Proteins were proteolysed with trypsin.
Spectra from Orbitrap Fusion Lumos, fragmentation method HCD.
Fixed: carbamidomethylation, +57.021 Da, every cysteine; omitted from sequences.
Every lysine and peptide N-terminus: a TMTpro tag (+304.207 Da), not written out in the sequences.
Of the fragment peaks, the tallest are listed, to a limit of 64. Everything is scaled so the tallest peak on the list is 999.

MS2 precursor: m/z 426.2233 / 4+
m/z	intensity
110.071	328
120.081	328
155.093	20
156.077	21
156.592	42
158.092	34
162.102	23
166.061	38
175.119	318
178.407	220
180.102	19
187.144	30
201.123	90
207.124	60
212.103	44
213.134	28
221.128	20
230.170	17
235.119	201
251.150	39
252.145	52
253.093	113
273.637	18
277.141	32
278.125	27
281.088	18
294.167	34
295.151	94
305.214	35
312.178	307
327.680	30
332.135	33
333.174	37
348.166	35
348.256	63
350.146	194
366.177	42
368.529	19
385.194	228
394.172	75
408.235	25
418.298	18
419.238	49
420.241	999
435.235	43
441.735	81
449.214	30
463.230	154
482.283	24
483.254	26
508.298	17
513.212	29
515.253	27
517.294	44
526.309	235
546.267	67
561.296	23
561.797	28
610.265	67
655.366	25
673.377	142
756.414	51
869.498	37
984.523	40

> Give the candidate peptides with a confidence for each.
DPHDLM(+15.99)FTIHR - 0.99

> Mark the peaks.
175.12 → y1 +R
312.18 → y2 +H
156.59 → y2(2+)
213.13 → y3(2+) +I
526.31 → y4 +T
673.38 → y5 +F
420.24 → b1 +D
517.29 → b2 +P
327.68 → b3(2+) +H
385.19 → b4(2+) +D
441.74 → b5(2+) +L
515.25 → b6(2+) +M(+15.99)
158.09 → y1-17
294.17 → y2-18
295.15 → y2-17
408.24 → y3-17
508.30 → y4-18
655.37 → y5-18
756.41 → y6-64
869.50 → y7-64
984.52 → y8-64
207.12 → int(PH-28)
235.12 → int(PH)
251.15 → int(IH)
253.09 → int(HD)
350.15 → int(PHD)
366.18 → int(HDL)
463.23 → int(PHDL)
513.21 → int(HDLM(+15.99))
610.27 → int(PHDLM(+15.99))
110.07 → immonium H
120.08 → immonium F
305.21 → whole tag